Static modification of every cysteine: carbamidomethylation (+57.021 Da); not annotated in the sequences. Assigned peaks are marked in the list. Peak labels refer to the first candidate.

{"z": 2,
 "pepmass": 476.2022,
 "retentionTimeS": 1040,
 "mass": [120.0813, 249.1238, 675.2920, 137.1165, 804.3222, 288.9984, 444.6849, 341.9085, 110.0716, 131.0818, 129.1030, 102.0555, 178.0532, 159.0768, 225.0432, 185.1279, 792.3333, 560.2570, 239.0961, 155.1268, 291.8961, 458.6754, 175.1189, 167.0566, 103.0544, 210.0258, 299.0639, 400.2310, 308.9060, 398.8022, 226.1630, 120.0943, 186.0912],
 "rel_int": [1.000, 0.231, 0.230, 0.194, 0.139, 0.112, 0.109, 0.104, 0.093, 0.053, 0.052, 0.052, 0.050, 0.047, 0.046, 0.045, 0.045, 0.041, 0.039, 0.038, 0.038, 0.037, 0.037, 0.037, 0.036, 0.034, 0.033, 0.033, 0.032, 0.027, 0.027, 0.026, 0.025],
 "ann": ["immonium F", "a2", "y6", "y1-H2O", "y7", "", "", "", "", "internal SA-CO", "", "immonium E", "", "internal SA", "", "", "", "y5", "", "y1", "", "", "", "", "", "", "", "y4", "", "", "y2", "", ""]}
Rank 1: FEDCSSAK[Label:13C(6)15N(2)] 0.99
Mods: a heavy SILAC label on K8 | Chemical formula: C32[13C]6H58N8[15N]2O16S | Calculated mass: 950.3895 Da | Precursor error: +0.4 ppm | Explained intensity: 66% | Cleavages seen: 6 of 7 | Observed mass: 950.390 Da

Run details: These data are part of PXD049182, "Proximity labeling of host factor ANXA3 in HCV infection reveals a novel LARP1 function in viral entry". Conditions of this sample: organism: Homo sapiens; hepatitis C virus; strain: Huh7.5; material: cell lysate streptavidin pull-down; extract: biotinylated proteins, streptavidin enrichment, in-gel trypsin digest. Protease for the digest: trypsin. Which instrument and fragmentation? Q Exactive and HCD.